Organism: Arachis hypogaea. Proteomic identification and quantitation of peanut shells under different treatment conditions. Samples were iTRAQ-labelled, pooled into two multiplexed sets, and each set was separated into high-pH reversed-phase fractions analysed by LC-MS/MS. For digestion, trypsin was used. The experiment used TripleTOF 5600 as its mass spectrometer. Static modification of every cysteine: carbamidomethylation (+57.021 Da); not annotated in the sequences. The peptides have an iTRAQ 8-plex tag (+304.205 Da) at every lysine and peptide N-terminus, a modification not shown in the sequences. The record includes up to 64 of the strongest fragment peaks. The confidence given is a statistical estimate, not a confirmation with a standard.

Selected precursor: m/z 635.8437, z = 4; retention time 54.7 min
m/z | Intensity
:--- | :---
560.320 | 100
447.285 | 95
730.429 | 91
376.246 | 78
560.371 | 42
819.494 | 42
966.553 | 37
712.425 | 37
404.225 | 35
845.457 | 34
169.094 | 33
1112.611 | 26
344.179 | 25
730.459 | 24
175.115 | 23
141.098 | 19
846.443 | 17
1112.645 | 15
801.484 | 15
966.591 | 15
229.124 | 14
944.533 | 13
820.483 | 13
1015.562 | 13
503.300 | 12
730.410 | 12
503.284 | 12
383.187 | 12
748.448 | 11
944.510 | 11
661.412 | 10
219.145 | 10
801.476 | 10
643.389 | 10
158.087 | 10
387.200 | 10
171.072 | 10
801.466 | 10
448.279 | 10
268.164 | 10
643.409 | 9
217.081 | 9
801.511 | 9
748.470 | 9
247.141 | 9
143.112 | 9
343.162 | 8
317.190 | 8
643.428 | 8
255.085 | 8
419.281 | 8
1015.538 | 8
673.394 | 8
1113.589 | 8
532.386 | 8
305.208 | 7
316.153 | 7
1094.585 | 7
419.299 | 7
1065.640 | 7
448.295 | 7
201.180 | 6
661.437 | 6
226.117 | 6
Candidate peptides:
* AALTSAFVTDFPAVN[Deamidated]GLGVSAAR (confidence 99%)
Modified residues: deamidation on N15; Calculated monoisotopic mass: 2539.3589 Da; Explained intensity: 61%; Bond coverage: 18 of 22; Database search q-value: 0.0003; Neutral mass: 2539.346 Da
What each peak is: y6 = 560.32, b2 = 447.29, y8 = 730.43, b1 = 376.25, b3 = 560.37, b6 = 819.49, b7 = 966.55, y4 = 404.23, y9 = 845.46, y12 = 1112.61, y11 = 1015.56, y5 = 503.30, b5 = 748.45, y10 = 944.51, b4 = 661.41, b6-H2O = 801.48, y4-NH3 = 387.20, int(PAV) = 268.16, b4-H2O = 643.41, int(TD) = 217.08, int(AVN[Deamidated]G) = 343.16, y3 = 317.19, y7 = 673.39, a3 = 532.39, int(VTD) = 316.15, y12-H2O = 1094.59, a2 = 419.30, b8 = 1065.64